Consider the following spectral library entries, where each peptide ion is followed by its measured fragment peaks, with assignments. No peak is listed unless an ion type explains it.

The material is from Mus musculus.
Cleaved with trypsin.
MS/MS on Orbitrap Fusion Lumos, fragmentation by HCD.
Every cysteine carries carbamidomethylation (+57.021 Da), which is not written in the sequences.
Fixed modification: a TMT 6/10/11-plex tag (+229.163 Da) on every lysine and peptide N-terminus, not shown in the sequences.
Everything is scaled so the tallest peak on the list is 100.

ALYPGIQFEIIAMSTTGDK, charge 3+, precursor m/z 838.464
mz: 120.081, int: 34 = F immonium
mz: 136.076, int: 8 = Y immonium
mz: 230.170, int: 77 = cleaved tag
mz: 301.207, int: 9 = b1
mz: 376.276, int: 83 = y1
mz: 396.224, int: 12 = int PGIQ
mz: 405.177, int: 8 = int QFE
mz: 414.292, int: 15 = b2
mz: 548.324, int: 30 = y3
mz: 577.355, int: 64 = b3
mz: 624.845, int: 13 = y10-NH3^2
mz: 649.372, int: 42 = y4
mz: 672.336, int: 10 = int PGIQFE
mz: 731.430, int: 100 = b5
mz: 750.421, int: 24 = y5
mz: 816.518, int: 10 = a6
mz: 844.513, int: 71 = b6
mz: 968.492, int: 28 = y7
mz: 972.571, int: 64 = b7
mz: 1039.529, int: 21 = y8
mz: 1119.640, int: 9 = b8
mz: 1152.611, int: 8 = y9
mz: 1248.682, int: 43 = b9
mz: 1361.765, int: 9 = b10
Reliability: 99%

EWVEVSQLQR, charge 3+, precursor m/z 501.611
mz: 158.092, int: 3 = y1-NH3
mz: 159.092, int: 2 = W immonium
mz: 175.119, int: 18 = y1
mz: 201.123, int: 4 = int VE-CO
mz: 216.098, int: 13 = int SQ
mz: 229.118, int: 2 = int VE
mz: 230.170, int: 8 = cleaved tag
mz: 242.150, int: 4 = int QL
mz: 286.151, int: 13 = y2-NH3
mz: 297.156, int: 3 = int VSQ-H2O
mz: 303.178, int: 12 = y2
mz: 315.166, int: 2 = int VSQ
mz: 329.182, int: 3 = int SQL
mz: 331.218, int: 9 = a1
mz: 359.213, int: 52 = b1
mz: 382.209, int: 3 = y9^3
mz: 399.235, int: 6 = y3-NH3
mz: 416.262, int: 25 = y3
mz: 517.297, int: 21 = a2
mz: 526.310, int: 3 = y4-H2O
mz: 527.294, int: 12 = y4-NH3
mz: 544.320, int: 21 = y4
mz: 545.292, int: 100 = b2
mz: 613.342, int: 3 = y5-H2O
mz: 614.326, int: 8 = y5-NH3
mz: 616.366, int: 18 = a3
mz: 631.352, int: 91 = y5
mz: 644.360, int: 73 = b3
mz: 712.410, int: 3 = y6-H2O
mz: 713.395, int: 2 = y6-NH3
mz: 730.420, int: 40 = y6
mz: 745.408, int: 17 = a4
mz: 773.402, int: 97 = b4
mz: 841.452, int: 10 = y7-H2O
mz: 842.442, int: 2 = y7-NH3
mz: 844.476, int: 2 = a5
mz: 859.462, int: 20 = y7
mz: 872.471, int: 6 = b5
mz: 941.492, int: 4 = b6-H2O
Reliability: 99%

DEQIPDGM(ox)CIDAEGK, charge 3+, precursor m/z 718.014
mz: 133.043, int: 7 = C(cam) immonium
mz: 205.064, int: 2 = int GM(ox)
mz: 213.087, int: 7 = int PD
mz: 229.118, int: 2 = int ID
mz: 230.170, int: 19 = cleaved tag
mz: 246.127, int: 11 = int CI-CO
mz: 270.108, int: 20 = int PDG
mz: 274.122, int: 2 = int CI
mz: 308.073, int: 2 = int M(ox)C
mz: 345.197, int: 9 = b1
mz: 365.094, int: 2 = int GM(ox)C
mz: 376.276, int: 10 = y1
mz: 389.149, int: 5 = int CID
mz: 417.144, int: 14 = int PDGM(ox)
mz: 433.297, int: 55 = y2
mz: 446.245, int: 3 = a2
mz: 474.240, int: 19 = b2
mz: 544.329, int: 4 = y3-H2O
mz: 562.340, int: 28 = y3
mz: 574.303, int: 19 = a3
mz: 577.175, int: 3 = int PDGM(ox)C
mz: 602.298, int: 100 = b3
mz: 615.365, int: 2 = y4-H2O
mz: 633.377, int: 33 = y4
mz: 687.387, int: 32 = a4
mz: 697.372, int: 2 = b4-H2O
mz: 715.382, int: 92 = b4
mz: 730.394, int: 4 = y5-H2O
mz: 748.404, int: 57 = y5
mz: 843.473, int: 2 = y6-H2O
mz: 861.487, int: 10 = y6
mz: 927.462, int: 13 = b6
mz: 984.482, int: 13 = b7
mz: 1021.518, int: 7 = y7
mz: 1067.519, int: 4 = b8-CH4SO
mz: 1068.524, int: 4 = b8-CH4SO M+1
mz: 1131.518, int: 5 = b8
mz: 1132.523, int: 6 = b8 M+1
Reliability: 99%

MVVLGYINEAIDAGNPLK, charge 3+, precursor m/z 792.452
mz: 136.076, int: 22 = Y immonium
mz: 183.149, int: 3 = int PL-CO
mz: 211.144, int: 3 = int PL
mz: 226.082, int: 8 = int NE-H2O
mz: 228.134, int: 6 = int IN
mz: 229.118, int: 3 = int ID
mz: 230.170, int: 24 = cleaved tag
mz: 244.093, int: 15 = int NE
mz: 293.710, int: 5 = y3^2
mz: 297.119, int: 3 = int NEA-H2O
mz: 315.130, int: 6 = int NEA
mz: 357.177, int: 4 = int INE
mz: 361.211, int: 6 = b1
mz: 376.276, int: 38 = y1
mz: 460.279, int: 16 = b2
mz: 489.360, int: 12 = y2
mz: 559.347, int: 31 = b3
mz: 568.402, int: 3 = y3-H2O
mz: 586.413, int: 74 = y3
mz: 672.431, int: 28 = b4
mz: 700.455, int: 11 = y4
mz: 729.453, int: 81 = b5
mz: 757.477, int: 24 = y5
mz: 828.513, int: 12 = y6
mz: 864.521, int: 20 = a6
mz: 892.515, int: 100 = b6
mz: 926.514, int: 3 = y7-NH3
mz: 943.540, int: 21 = y7
mz: 977.605, int: 4 = a7
mz: 1005.599, int: 37 = b7
mz: 1056.623, int: 8 = y8
mz: 1119.642, int: 10 = b8
mz: 1127.662, int: 3 = y9
mz: 1248.685, int: 10 = b9
mz: 1302.692, int: 3 = b10-NH3
mz: 1319.721, int: 9 = b10
Reliability: 99%